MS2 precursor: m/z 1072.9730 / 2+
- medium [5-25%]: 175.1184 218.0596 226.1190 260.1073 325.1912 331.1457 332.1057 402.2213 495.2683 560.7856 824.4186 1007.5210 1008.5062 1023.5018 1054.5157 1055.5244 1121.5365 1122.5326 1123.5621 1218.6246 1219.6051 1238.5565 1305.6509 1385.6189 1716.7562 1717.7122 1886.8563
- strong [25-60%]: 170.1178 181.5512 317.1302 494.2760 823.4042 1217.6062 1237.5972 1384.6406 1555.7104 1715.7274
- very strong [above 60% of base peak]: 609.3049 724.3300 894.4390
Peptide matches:
1. VC[Carbamidomethyl]GLC[Carbamidomethyl]GNFDDIAVN[Deamidated]DFATR, 99%
Molecular formula: C90H137N25O32S2
Precursor error: +0.5 ppm
Intensity explained: 62%
Source protein: Mucin-5AC (MUC5AC, P98088)
Taxon: Homo sapiens
Labelled peaks:
724.3300 → y6
609.3049 → y5
894.4390 → y8
494.2760 → y4
317.1302 → b3
1715.7274 → y15
1555.7104 → y14
1384.6406 → y12
823.4042 → y7
1237.5972 → y11
331.1457 → int C[Carbamidomethyl]GL
1007.5210 → y9
1122.5326 → y10
175.1184 → y1
260.1073 → b2
332.1057 → int C[Carbamidomethyl]GN
495.2683 → y9-H2O++
218.0596 → int C[Carbamidomethyl]G

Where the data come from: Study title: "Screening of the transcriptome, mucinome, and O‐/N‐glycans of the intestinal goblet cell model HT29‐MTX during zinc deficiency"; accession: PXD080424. Taxonomy: Homo sapiens. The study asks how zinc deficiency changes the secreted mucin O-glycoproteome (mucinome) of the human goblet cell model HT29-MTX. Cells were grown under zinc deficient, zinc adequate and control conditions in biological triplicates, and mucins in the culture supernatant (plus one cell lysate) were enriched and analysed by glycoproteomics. Proteins were subjected to digestion with trypsin. Peptides were fragmented with HCD and the spectra were recorded on Orbitrap Eclipse.